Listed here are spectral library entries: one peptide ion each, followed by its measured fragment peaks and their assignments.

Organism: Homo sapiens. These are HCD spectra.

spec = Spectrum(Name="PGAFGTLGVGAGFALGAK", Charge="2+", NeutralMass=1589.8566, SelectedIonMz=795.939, mz=[947.55,791.44,786.94,800.44,1060.62,258.11,644.34,787.43,1218.69,1015.95,947.95,240.10,226.12,626.34,1190.65,931.46,345.19,1015.44,430.21,339.17,891.52,513.25,373.19,398.77,663.38,967.45,531.26,275.17,1365.77,1161.66,782.41,897.43,890.52,1121.53,388.26,311.17,595.83,932.47,642.35,459.29,147.11,677.96,726.39,488.74,826.40,683.36,734.42,677.30,749.37,282.18,390.17,238.83,155.08,238.75,357.18,313.63,367.17,159.90,129.10,129.07,156.75,120.56,130.09,155.03,125.66], intensity=[100.0,88.2,66.8,40.7,40.6,40.6,39.0,38.3,38.2,37.3,35.4,35.3,35.0,28.0,27.3,27.0,26.8,23.7,23.4,23.3,22.0,21.3,13.1,11.9,11.7,11.5,11.5,11.4,11.4,11.4,11.0,10.1,10.0,9.0,8.8,8.7,8.7,8.5,8.5,8.4,8.3,8.1,8.0,7.8,7.3,7.3,7.1,6.9,6.8,6.7,6.7,6.6,6.4,6.4,5.9,5.4,5.1,5.1,5.0,4.5,4.4,4.1,4.0,3.8,3.2], ann=["","y9","p-H2O(2+)","b9","y12","","b7","p-NH3(2+)","y14","","","","b3","b7-H2O","","","a4","","b5","","","b6-H2O","b4","","y7","","b6","y3","y15","y13","b9-H2O","","y10","","y4","","","","","y5","y1","","","","","b8-H2O","y8","","","","","","b2","","","","","","y1-H2O","internal GA","","","y1-NH3","",""])
Reliability: 99%